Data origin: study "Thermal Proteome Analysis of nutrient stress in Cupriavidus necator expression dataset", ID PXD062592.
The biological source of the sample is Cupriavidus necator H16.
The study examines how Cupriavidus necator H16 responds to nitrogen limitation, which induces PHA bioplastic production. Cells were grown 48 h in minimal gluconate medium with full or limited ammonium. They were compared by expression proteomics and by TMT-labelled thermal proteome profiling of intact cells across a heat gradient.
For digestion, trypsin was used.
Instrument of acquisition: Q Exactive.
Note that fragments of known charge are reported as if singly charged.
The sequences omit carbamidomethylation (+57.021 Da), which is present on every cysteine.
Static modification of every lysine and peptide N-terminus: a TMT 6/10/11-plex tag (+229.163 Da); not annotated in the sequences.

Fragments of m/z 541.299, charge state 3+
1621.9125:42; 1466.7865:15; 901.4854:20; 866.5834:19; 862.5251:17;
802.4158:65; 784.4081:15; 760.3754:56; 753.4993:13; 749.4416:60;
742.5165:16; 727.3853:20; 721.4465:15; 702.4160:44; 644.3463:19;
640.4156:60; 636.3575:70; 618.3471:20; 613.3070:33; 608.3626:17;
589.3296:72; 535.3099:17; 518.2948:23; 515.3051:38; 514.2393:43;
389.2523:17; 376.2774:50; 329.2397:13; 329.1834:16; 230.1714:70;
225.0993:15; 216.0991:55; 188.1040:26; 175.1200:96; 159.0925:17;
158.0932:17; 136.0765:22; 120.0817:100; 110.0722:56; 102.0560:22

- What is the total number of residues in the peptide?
  12 residues in total.

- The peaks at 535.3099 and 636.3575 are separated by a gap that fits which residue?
  Gap of 101.0476 observed, consistent with residue mass 101.0477 for threonine (T).

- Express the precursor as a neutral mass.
  (m/z − 1.00728) × 3 = 1620.875 Da.

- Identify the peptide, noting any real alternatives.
  FTGTLIFVSHDR (prob. 99%)

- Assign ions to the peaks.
  175.1200 (y(1)), 514.2393 (y(4)), 613.3070 (y(5)), 760.3754 (y(6)), 535.3099 (b(3)), 636.3575 (b(4)), 749.4416 (b(5)), 862.5251 (b(6)), 158.0932 (y(1)-NH3), 618.3471 (b(4)-H2O), 608.3626 (a(4)), 721.4465 (a(5)), 225.0993 (int SH), 110.0722 (immonium H), 120.0817 (immonium F), 230.1714 (tag ion)

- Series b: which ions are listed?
  b3, b4, b5 and b6.